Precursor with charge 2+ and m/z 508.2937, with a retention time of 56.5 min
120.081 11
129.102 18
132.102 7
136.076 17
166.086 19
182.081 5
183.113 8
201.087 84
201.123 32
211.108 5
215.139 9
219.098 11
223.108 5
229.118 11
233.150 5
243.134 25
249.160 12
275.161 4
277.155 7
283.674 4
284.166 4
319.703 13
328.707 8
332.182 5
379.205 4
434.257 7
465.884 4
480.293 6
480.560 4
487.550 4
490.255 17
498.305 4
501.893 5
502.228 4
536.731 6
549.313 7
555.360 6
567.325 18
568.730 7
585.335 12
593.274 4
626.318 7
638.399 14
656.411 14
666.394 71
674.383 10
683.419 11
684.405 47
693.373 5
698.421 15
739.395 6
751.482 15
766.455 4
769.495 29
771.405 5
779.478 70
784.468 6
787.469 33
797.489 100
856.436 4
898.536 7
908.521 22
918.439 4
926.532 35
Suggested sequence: EVIRSVLEA
Certainty: almost certain
PTMs: none | Elemental formula: C44H78N12O15 | Error: +1.9 ppm | Share of listed intensity explained: 68% | Bonds covered: 7 of 8 | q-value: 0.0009 | Protein match: Toll-interacting protein (TOLLIP, Q9H0E2) | Order not fixed by the main ion series: E1-V2
Explained peaks: {"219.098": "y2+", "332.182": "y3+", "674.383": "y6+", "787.469": "y7+", "229.118": "b2+", "498.305": "b4+", "585.335": "b5+", "684.405": "b6+", "797.489": "b7+", "926.532": "b8+", "201.087": "y2-H2O+", "211.108": "b2-H2O+", "480.293": "b4-H2O+", "567.325": "b5-H2O+", "284.166": "b5-H2O++", "666.394": "b6-H2O+", "779.478": "b7-H2O+", "908.521": "b8-H2O+", "201.123": "a2+", "656.411": "a6+", "769.495": "a7+", "898.536": "a8+", "215.139": "internal-LE-CO", "243.134": "internal-LE"}

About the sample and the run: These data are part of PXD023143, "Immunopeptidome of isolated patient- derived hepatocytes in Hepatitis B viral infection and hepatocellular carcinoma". The specimen is from Homo sapiens. Sample conditions: extract: HLA-I bound peptides (immunoprecipitation). Keep in mind that nobody digested this sample with a protease before measuring it. Which instrument and fragmentation? Orbitrap Fusion Lumos and HCD.